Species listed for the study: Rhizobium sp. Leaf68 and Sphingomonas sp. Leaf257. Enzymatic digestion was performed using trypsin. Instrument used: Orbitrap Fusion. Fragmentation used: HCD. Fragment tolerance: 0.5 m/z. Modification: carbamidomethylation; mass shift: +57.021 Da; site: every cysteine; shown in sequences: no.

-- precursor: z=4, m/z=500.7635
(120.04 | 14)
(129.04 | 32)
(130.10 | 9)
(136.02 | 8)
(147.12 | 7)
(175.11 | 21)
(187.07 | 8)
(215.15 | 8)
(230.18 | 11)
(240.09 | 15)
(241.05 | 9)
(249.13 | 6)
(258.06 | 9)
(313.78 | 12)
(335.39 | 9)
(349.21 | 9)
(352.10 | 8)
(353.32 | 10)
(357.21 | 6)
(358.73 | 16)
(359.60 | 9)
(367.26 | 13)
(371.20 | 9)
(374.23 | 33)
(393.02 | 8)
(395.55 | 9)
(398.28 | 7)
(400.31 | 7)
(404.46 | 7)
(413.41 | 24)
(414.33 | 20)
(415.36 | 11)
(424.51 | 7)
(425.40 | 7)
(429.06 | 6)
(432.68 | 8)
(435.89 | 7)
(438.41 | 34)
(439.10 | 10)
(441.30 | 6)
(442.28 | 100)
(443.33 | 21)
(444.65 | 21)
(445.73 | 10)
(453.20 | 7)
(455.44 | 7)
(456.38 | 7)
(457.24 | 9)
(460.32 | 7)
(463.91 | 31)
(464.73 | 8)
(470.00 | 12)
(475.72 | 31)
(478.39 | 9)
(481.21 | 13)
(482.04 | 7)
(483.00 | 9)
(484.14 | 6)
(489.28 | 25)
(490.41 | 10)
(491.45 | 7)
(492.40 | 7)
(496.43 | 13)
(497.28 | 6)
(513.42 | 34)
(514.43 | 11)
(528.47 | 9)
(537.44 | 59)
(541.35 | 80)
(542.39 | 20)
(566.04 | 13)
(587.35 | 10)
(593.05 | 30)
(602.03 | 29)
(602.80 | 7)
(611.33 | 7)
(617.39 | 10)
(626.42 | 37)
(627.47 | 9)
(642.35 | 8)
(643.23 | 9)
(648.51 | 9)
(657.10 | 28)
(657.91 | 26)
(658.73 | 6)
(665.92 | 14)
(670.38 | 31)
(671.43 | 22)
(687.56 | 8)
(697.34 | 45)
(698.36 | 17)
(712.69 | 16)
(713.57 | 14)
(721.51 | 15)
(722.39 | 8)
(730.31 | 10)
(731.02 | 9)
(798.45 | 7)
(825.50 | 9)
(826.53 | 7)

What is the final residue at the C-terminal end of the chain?
The residue is arginine (R).

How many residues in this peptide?
Its length is 17 residues.

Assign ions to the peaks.
120.04 [imm. F], 129.04 [a1], 175.11 [y1], 313.78 [y5^2+], 357.21 [y3-NH3], 371.20 [b3], 374.23 [y3], 413.41 [y7^2+], 463.91 [y8^2+], 489.28 [y4], 490.41 [y4 isotope], 537.44 [y9^2+], 541.35 [b5], 542.39 [b5 isotope], 602.03 [y10^2+], 626.42 [y5], 627.47 [y5 isotope], 642.35 [a6], 665.92 [y11^2+], 670.38 [b6], 697.34 [y6], 698.36 [y6 isotope], 730.31 [y12^2+], 798.45 [b7], 825.50 [y7]

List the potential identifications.
RLTGIEQEFTKAHDQAR
Confidence: firm, 99%

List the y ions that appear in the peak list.
y1, y3, y4, y5, y6, y7, y8, y9, y10, y11 and y12.

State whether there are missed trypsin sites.
The enzyme failed to cut after R1 and K11, giving a count of 2.

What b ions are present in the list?
b3, b5, b6 and b7.